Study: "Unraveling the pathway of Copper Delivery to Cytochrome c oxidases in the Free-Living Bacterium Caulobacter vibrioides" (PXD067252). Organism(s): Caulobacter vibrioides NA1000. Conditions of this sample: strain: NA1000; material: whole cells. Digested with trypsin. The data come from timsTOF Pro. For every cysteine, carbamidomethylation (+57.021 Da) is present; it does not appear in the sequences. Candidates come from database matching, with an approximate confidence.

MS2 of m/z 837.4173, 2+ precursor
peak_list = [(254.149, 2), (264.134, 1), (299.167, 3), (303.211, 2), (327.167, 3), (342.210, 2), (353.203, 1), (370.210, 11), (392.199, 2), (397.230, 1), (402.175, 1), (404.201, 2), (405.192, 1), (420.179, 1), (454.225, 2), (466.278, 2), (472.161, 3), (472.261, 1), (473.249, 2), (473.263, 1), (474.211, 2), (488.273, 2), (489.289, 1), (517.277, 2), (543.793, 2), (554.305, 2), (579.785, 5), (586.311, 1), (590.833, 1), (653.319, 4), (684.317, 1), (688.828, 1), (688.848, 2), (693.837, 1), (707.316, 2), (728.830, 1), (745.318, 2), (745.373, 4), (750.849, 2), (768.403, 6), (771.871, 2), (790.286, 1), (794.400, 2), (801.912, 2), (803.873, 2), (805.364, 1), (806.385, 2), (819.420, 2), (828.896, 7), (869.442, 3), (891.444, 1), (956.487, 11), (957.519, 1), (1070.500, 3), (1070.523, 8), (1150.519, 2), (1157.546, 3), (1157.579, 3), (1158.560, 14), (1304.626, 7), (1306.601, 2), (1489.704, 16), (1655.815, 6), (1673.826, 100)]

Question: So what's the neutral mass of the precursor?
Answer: Take the m/z, subtract 1.00728, multiply what remains by 2, and you get 1672.820 Da.

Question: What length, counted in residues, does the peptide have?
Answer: 15 residues in total.

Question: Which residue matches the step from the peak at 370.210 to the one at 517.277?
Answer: The step is 147.067; phenylalanine (F) has residue mass 147.068 and matches it.

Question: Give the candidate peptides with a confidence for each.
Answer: AINAFSNSTTNSYKR 99%

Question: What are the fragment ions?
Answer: y_2 303.211 | y_3 466.278 | y_6 768.403 | y_7 869.442 | y_8 956.487 | y_9 1070.523 | y_10 1157.546 | y_11 1304.626 | y_13 1489.704 | y_14++ 801.912 | b_3 299.167 | b_4 370.210 | b_5 517.277 | parent-NH3++ 828.896 | parent 1673.826

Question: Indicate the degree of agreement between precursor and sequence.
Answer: The error is +1.9 ppm, given a calculated m/z of 837.4157.